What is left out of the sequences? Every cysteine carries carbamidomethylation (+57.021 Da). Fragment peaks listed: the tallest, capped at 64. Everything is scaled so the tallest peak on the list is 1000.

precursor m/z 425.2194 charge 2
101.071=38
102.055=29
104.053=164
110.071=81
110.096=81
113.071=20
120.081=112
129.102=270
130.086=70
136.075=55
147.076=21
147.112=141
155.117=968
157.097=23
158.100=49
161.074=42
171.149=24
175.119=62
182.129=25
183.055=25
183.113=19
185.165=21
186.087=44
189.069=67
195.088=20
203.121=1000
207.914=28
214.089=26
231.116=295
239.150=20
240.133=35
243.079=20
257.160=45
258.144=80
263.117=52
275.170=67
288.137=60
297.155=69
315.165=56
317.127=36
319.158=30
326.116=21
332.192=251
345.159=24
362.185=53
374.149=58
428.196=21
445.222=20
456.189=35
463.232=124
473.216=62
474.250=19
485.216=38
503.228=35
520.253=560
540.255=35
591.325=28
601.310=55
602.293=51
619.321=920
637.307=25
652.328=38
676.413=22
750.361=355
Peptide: VMTWGQK (confidence 45%); else VMTWQGK (confidence 30%); else other (confidence 25%)
The peaks leave doubt about the order of one residue pair.
Measured neutral mass: 848.424 Da
Identified fragments for the first candidate: 147.11 = y1, 275.17 = y2, 332.19 = y3, 619.32 = y5, 750.36 = y6, 231.12 = b2, 129.10 = y1-H2O, 130.09 = y1-NH3, 257.16 = y2-H2O, 258.14 = y2-NH3, 315.17 = y3-NH3, 601.31 = y5-H2O, 602.29 = y5-NH3, 203.12 = a2, 186.09 = int(GQ), 473.22 = int(TWGQ), 101.07 = imm. Q, 104.05 = imm. M

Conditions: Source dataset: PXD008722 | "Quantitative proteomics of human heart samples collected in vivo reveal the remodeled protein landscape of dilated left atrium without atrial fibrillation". Species: Homo sapiens. The sample: material: right atrium biopsy; clinical group: mitral valve regurgitation; fraction: 3. enzyme=trypsin. Mass spectrometer: Q Exactive. Fragmentation method: HCD.